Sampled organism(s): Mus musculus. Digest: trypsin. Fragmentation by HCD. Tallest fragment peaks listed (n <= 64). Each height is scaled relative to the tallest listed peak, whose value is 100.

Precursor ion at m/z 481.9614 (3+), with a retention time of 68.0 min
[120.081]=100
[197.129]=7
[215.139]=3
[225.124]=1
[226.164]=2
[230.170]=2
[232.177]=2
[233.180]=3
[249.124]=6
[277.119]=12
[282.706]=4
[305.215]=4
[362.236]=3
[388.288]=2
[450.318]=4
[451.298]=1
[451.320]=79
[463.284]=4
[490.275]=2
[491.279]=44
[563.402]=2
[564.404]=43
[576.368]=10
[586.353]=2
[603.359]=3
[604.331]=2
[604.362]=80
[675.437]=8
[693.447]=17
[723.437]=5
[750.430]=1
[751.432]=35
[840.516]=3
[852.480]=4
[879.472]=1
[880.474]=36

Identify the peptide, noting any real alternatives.
(tmtpro)-GEIFELK(tmtpro), high

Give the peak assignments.
imm(F) 120.081, y1^2 226.164, internal FE-CO 249.124, internal FE 277.119, y2^2 282.706, tag ion 305.215, b1 362.236, y1 451.320, a2 463.284, b2 491.279, y2 564.404, a3 576.368, b3-H2O 586.353, b3 604.362, y3-H2O 675.437, y3 693.447, a4 723.437, b4 751.432, y4 840.516, a5 852.480, b5 880.474

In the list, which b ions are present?
b1, b2, b3, b4 and b5.

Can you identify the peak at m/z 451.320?
The peak at m/z 451.320 is the ion y1, which here means the last residue (K), charge 1+.

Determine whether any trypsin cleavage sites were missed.
None present.